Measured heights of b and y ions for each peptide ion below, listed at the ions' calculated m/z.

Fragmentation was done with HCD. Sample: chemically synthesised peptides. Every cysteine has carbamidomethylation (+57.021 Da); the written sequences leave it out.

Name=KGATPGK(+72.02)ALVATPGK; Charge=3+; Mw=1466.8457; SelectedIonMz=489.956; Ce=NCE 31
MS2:
147.1128 = 10000 y1
186.1237 = 470 b2
201.6210 = 179 y4^2
204.1343 = 1278 y2
228.1343 = 608 b5^2
257.1608 = 416 b3
301.1870 = 7759 y3
356.7030 = 4001 b7^2
358.2085 = 2015 b4
392.2216 = 750 b8^2
402.2347 = 2805 y4
448.7636 = 545 b9^2
455.2613 = 3467 b5
473.2718 = 6538 y5
498.2979 = 308 b10^2
512.2827 = 670 b6
572.3402 = 3989 y6
685.4243 = 2864 y7
712.3988 = 2063 b7
756.4614 = 1277 y8
783.4359 = 5557 b8
896.5200 = 603 b9
995.5884 = 351 b10
END

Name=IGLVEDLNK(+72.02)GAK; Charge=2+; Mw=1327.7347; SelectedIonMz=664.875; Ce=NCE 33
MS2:
147.1128 = 1147 y1
171.1128 = 826 b2
383.2653 = 2159 b4
512.3079 = 556 b5
589.3304 = 2296 y5
627.3348 = 616 b6
702.4145 = 4263 y6
817.4414 = 7173 y7
946.4840 = 10000 y8
END

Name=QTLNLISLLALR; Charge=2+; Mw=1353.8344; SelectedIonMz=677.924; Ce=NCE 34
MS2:
175.1190 = 1801 y1
288.2030 = 662 y2
343.1976 = 2224 b3
359.2401 = 1539 y3
472.3242 = 959 y4
570.3246 = 10000 b5
585.4083 = 1299 y5
683.4086 = 3064 b6
883.5247 = 709 b8
1067.6459 = 783 b10
END

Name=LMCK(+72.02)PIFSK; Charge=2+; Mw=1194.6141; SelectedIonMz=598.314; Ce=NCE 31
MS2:
147.1128 = 1902 y1
234.1448 = 2678 y2
245.1318 = 2585 b2
381.2133 = 4119 y3
494.2973 = 508 y4
591.3501 = 10000 y5
791.4662 = 3096 y6
END

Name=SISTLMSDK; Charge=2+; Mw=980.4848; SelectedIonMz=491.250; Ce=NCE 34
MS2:
147.1128 = 2441 y1
201.1234 = 2839 b2
262.1397 = 1142 y2
288.1554 = 424 b3
349.1718 = 3298 y3
480.2122 = 2576 y4
502.2871 = 272 b5
593.2963 = 1802 y5
694.3440 = 1321 y6
781.3760 = 10000 y7
END

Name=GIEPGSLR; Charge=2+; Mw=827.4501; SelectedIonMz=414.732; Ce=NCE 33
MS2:
171.1128 = 2595 b2
175.1190 = 4121 y1
216.6319 = 37 y4^2
265.1583 = 1649 y5^2
288.2030 = 1035 y2
300.1554 = 276 b3
375.2350 = 394 y3
397.2082 = 172 b4
432.2565 = 3286 y4
454.2296 = 114 b5
529.3093 = 10000 y5
541.2617 = 66 b6
658.3519 = 2010 y6
END

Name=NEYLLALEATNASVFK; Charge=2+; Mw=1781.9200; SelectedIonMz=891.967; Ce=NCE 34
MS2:
147.1128 = 2979 y1
244.0928 = 6870 b2
294.1812 = 2057 y2
407.1561 = 10000 b3
480.2816 = 1508 y4
520.2402 = 2119 b4
551.3188 = 1074 y5
665.3617 = 1177 y6
766.4094 = 1415 y7
817.4454 = 600 b7
837.4465 = 1891 y8
966.4891 = 2888 y9
1079.5731 = 1752 y10
1150.6102 = 3281 y11
1232.6157 = 627 b11
1263.6943 = 1942 y12
END

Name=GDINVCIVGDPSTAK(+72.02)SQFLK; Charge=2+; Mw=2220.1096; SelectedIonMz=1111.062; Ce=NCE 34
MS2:
147.1128 = 403 y1
173.0557 = 165 b2
260.1969 = 527 y2
286.1397 = 1015 b3
400.1827 = 1472 b4
407.2653 = 615 y3
499.2511 = 2189 b5
535.3239 = 632 y4
589.8244 = 144 y10^2
622.3559 = 2108 y5
822.4720 = 1562 y6
893.5091 = 986 y7
928.4557 = 287 b9
994.5568 = 625 y8
1081.5887 = 422 y9
1178.6416 = 10000 y10
1293.6685 = 986 y11
1350.6899 = 3938 y12
1449.7584 = 2703 y13
1562.8424 = 773 y14
END

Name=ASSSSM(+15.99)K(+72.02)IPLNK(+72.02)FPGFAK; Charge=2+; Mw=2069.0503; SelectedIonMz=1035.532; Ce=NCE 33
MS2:
147.1128 = 893 y1
218.1499 = 475 y2
365.2183 = 498 y3
422.2398 = 556 y4
519.2925 = 6509 y5
666.3610 = 1421 y6
767.3240 = 706 b7
980.5200 = 806 y8
1190.6569 = 10000 y10
1303.7408 = 1356 y11
END

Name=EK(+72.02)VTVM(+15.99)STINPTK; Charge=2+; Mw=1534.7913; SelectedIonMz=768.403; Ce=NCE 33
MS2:
147.1128 = 2649 y1
248.1605 = 1187 y2
330.1660 = 10000 b2
345.2133 = 6416 y3
429.2344 = 3716 b3
454.2313 = 889 y8^2
459.2562 = 5747 y4
503.7655 = 572 y9^2
530.2820 = 876 b4
572.3402 = 1458 y5
629.3505 = 374 b5
673.3879 = 1285 y6
760.4199 = 3284 y7
907.4553 = 6611 y8
1006.5237 = 3674 y9
1107.5714 = 7681 y10
1191.5925 = 512 b10
1206.6399 = 3806 y11
END

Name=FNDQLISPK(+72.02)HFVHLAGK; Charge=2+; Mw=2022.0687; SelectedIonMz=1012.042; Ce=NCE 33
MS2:
147.1128 = 3242 y1
262.1186 = 4795 b2
275.1714 = 5879 y3
377.1456 = 8164 b3
388.2554 = 3335 y4
505.2041 = 3159 b4
525.3143 = 3767 y5
618.2882 = 4626 b5
771.4512 = 3042 y7
818.4175 = 3367 b13^2
1205.6790 = 7788 y10
1292.7109 = 10000 y11
1405.7950 = 4502 y12
END